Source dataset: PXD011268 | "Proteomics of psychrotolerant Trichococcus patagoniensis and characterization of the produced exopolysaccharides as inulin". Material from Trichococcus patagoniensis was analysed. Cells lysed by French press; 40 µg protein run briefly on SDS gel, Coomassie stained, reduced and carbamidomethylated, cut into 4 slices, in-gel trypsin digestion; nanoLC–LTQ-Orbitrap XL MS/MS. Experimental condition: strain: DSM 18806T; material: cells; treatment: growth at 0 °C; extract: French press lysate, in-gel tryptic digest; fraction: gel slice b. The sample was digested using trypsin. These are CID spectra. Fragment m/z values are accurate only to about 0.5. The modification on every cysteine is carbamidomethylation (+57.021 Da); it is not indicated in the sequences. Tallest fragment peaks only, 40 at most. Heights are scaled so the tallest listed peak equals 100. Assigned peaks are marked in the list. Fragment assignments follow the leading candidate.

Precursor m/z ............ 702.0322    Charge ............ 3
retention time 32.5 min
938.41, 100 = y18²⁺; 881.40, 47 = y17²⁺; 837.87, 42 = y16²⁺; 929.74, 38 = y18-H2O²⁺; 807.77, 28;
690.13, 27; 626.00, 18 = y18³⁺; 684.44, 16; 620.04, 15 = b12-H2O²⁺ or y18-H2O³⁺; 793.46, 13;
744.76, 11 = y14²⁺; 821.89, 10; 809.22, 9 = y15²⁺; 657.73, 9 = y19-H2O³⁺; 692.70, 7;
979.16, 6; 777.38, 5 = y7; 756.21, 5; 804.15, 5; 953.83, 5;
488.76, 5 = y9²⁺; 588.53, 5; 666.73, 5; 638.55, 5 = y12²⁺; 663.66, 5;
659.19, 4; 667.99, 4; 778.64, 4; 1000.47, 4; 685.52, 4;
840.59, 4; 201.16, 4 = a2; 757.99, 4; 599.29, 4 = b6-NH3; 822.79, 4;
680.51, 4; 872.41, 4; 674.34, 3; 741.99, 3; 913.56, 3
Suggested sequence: DLNSGENVEAVKAGFANLQK, probability 99%
Mods: none | Bond coverage: 8 of 19 | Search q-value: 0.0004 | Organism: Trichococcus patagoniensis | Residues whose order the peaks leave open: D1-L2, N7-V8, E9-V11, K12-A13, G14-K20